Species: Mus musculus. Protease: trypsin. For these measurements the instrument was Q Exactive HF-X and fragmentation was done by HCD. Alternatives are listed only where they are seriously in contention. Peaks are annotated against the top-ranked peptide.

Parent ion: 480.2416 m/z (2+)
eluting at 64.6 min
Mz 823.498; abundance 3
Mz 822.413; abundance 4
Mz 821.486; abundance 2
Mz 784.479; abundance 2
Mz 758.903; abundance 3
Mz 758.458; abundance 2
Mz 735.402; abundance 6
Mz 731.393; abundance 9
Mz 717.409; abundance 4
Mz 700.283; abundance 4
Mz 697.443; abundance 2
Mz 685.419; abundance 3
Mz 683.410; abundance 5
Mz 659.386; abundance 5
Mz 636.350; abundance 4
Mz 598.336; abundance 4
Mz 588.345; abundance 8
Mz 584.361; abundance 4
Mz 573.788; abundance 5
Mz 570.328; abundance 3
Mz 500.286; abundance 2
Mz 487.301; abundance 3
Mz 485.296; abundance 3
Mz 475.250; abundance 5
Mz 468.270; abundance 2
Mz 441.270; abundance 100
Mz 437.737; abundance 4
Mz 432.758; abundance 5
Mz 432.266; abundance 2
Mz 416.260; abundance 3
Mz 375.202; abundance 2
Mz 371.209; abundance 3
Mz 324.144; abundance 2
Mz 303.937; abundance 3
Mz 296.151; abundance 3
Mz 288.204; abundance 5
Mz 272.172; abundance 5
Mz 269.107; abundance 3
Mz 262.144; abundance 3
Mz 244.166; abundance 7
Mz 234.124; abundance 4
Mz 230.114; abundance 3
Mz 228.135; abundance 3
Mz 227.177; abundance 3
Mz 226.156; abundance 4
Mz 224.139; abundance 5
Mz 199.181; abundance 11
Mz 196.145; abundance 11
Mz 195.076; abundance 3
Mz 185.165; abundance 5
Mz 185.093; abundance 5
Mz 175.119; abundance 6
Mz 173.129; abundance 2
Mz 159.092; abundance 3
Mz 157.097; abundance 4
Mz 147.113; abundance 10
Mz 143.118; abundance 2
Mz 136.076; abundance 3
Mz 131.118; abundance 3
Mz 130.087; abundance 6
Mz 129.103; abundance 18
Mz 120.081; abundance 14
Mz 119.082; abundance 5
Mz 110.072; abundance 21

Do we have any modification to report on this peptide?
None to report.

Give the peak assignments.
147.113 is y1 +K | 822.413 is y6 | 324.144 is b2 +HW | 700.283 is b5 +DFN | 129.103 is y1-H2O | 130.087 is y1-NH3 | 296.151 is a2 | 110.072 is Imm-H | 120.081 is Imm-F | 159.092 is Imm-W

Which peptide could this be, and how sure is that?
HWDFNIK (98%)
Looks chimeric with: SGKSPILVATAVAAR [z=3] - 175.119 is y1 | 416.260 is y4 | 487.301 is y5 | 570.328 is b6 | 588.345 is y6 | 659.386 is y7 | 683.410 is b7